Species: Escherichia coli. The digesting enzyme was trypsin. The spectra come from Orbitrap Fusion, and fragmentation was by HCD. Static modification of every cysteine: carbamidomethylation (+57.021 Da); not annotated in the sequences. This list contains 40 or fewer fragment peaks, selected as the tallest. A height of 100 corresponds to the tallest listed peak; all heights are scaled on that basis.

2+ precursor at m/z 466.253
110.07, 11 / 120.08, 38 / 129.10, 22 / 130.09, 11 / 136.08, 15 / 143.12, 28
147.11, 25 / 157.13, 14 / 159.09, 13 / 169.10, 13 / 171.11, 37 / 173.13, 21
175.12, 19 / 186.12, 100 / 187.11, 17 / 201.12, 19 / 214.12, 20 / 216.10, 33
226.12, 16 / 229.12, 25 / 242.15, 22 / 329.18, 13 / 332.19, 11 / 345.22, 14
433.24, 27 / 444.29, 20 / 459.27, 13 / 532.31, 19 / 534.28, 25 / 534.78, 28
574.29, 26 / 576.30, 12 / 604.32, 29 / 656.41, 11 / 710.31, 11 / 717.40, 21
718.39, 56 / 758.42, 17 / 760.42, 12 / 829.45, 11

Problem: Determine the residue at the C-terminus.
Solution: Residue: lysine (K).

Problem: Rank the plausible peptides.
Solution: NVWVTGAGK [99%]

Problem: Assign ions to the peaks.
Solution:
ion	m/z
y1	147.11
y4	332.19
y5	433.24
y6	532.31
y7	718.39
b2	214.12
y1-H2O	129.10
y1-NH3	130.09
y2-NH3	187.11
a2	186.12
Imm-W	159.09
Likely interfering peptide: TNLCVAVR [z=2] - y1 175.12, b2 216.10, b3 329.18, y3 345.22, y4 444.29, y5 604.32, y6 717.40